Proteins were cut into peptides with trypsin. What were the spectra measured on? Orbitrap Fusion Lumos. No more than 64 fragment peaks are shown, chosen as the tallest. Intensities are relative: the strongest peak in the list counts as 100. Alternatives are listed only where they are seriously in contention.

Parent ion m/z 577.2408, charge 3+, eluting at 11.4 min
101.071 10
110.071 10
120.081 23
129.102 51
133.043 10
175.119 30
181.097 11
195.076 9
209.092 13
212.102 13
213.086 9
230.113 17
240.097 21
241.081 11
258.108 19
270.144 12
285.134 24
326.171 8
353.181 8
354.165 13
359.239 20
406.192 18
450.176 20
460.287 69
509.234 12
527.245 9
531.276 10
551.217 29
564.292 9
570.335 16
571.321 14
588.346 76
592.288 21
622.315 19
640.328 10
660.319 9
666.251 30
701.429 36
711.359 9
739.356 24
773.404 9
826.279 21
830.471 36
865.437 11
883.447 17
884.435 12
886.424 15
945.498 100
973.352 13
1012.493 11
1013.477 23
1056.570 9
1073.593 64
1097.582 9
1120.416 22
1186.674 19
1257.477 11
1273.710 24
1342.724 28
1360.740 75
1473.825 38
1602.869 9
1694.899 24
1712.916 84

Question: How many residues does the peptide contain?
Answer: Residue count: 13.

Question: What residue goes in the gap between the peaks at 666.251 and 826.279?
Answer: The spacing of 160.028 matches cysteine (C) with carbamidomethylation, whose residue mass is 160.031.

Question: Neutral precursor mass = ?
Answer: (m/z − 1.00728) × 3 = 1728.701 Da.

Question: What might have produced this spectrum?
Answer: EPVFHFFC(cam)DTC(cam)DR
Confidence: 99%

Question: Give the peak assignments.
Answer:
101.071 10 none
110.071 10 imm. H
120.081 23 imm. F
129.102 51 none
133.043 10 imm. C(cam)
175.119 30 y1+
181.097 11 none
195.076 9 none
209.092 13 b2-H2O+
212.102 13 none
213.086 9 none
230.113 17 none
240.097 21 none
241.081 11 none
258.108 19 none
270.144 12 none
285.134 24 none
326.171 8 b3+
353.181 8 none
354.165 13 none
359.239 20 none
406.192 18 none
450.176 20 y3+
460.287 69 none
509.234 12 none
527.245 9 none
531.276 10 none
551.217 29 none
564.292 9 none
570.335 16 none
571.321 14 none
588.346 76 none
592.288 21 b5-H2O+
622.315 19 none
640.328 10 none
660.319 9 none
666.251 30 y5+
701.429 36 none
711.359 9 none
739.356 24 b6-H2O+
773.404 9 none
826.279 21 y6+
830.471 36 none
865.437 11 none
883.447 17 none
884.435 12 none
886.424 15 b7-H2O+
945.498 100 none
973.352 13 y7+
1012.493 11 none
1013.477 23 none
1056.570 9 none
1073.593 64 none
1097.582 9 none
1120.416 22 y8+
1186.674 19 none
1257.477 11 y9+
1273.710 24 none
1342.724 28 none
1360.740 75 none
1473.825 38 none
1602.869 9 none
1694.899 24 none
1712.916 84 none

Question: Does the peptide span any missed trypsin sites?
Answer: No site was missed.

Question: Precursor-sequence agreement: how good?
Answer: Taking 577.2414 as the calculated m/z, the error equals -1.1 ppm.

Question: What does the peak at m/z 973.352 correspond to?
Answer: The peak at m/z 973.352 is assigned to y7+, which represents the last 7 residues (FCDTCDR), charge 1+.

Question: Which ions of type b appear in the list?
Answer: b3.